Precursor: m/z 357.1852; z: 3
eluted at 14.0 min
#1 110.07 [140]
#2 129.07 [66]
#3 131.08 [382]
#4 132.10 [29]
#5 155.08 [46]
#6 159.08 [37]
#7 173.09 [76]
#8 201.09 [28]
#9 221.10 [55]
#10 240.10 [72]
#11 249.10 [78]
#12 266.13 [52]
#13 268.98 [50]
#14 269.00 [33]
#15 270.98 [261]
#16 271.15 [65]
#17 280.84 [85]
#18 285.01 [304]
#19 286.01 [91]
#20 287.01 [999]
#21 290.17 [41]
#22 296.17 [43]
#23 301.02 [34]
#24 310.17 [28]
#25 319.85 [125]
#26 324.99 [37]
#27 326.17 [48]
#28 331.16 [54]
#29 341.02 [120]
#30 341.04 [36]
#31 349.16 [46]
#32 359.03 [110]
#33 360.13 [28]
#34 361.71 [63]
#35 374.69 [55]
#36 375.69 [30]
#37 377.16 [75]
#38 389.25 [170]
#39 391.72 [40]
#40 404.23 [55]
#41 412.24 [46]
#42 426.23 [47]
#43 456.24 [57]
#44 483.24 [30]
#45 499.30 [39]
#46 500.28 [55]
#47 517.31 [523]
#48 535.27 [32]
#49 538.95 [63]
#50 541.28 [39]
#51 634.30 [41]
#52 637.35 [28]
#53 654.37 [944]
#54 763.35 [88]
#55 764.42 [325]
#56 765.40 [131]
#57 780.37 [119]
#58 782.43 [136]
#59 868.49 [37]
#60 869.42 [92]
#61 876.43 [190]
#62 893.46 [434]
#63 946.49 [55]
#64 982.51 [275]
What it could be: {"SAEQHQRTL": "99%"}
Chemical formula: C43H72N16O16
Bond coverage: 7 of 8
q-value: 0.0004
Protein's organism: Homo sapiens
Fragment ions:
110.07: H immonium
131.08: a2
132.10: y1
159.08: b2
173.09: internal AE-CO
201.09: internal AE
266.13: internal QH
389.25: y3
391.72: y6++
456.24: y7++
483.24: y8-NH3++
499.30: y4-H2O
500.28: y4-NH3
517.31: y4
535.27: prec++
637.35: y5-NH3
654.37: y5
764.42: y6-H2O
765.40: y6-NH3
782.43: y6
893.46: y7-H2O
982.51: y8

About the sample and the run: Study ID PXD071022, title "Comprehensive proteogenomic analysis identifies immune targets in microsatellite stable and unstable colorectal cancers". The sample comes from Homo sapiens. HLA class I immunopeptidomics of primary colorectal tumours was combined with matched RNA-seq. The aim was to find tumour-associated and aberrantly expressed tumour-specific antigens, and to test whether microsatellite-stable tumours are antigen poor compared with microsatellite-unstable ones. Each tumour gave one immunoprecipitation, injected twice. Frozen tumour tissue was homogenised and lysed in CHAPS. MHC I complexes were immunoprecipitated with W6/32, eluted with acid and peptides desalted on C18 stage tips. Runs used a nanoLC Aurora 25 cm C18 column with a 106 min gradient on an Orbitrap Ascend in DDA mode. Recorded for this sample: material: primary tumor tissue (colon); clinical group: colorectal adenocarcinoma; extract: HLA class I peptides (W6/32 immunoprecipitation). No protease step here; the peptides were measured undigested. Source instrument: Orbitrap Ascend.